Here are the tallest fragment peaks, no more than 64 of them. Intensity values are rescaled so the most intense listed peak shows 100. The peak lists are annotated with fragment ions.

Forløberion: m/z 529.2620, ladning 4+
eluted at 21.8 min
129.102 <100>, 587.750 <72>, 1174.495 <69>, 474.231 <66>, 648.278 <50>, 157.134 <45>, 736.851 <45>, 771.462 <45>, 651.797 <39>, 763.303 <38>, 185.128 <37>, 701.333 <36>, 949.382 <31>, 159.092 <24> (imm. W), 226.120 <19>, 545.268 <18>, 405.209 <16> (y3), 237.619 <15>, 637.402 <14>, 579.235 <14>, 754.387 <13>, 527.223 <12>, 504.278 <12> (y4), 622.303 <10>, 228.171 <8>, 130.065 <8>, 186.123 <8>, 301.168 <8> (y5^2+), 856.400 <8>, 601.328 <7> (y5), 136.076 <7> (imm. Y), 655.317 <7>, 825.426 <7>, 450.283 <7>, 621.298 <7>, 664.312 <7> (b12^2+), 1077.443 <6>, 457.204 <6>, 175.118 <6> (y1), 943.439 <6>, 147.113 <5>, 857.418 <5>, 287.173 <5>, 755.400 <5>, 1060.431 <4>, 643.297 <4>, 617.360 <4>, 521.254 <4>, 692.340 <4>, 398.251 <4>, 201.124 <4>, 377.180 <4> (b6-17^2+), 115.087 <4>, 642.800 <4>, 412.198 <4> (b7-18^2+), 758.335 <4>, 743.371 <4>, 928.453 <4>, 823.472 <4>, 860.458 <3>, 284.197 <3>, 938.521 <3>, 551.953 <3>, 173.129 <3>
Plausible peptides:
1) YSKDLYAEKGGDWPVTER - 0.90
Modified residues: none
Formula: C95H140N24O31
Matched intensity: 9%
Bond coverage: 5 of 17
Protein match: PpiC-type peptidyl-prolyl cis-trans isomerase (Amuc_0289, B2UMS5)
Measured neutral mass: 2113.019 Da
Residues the ladder does not order: Y1-D12, T16-E17
Probably mixed in: LAVKPQWDCAPSRD (3+), giving b2 185.128, b3 284.197, y4 474.231, y5 545.268, b6 637.402, y6 648.278, y7 763.303, y8 949.382, y9 1077.443, y10 1174.495

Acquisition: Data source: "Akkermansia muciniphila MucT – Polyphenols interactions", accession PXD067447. organism=Akkermansia muciniphila ATCC BAA-835. Experimental condition: strain: MucT (ATCC BAA-835); material: cells; medium: basal medium; treatment: vehicle control; time: 21 h. Proteins were cut into peptides with trypsin. Which instrument and fragmentation? Orbitrap Exploris 480 and HCD.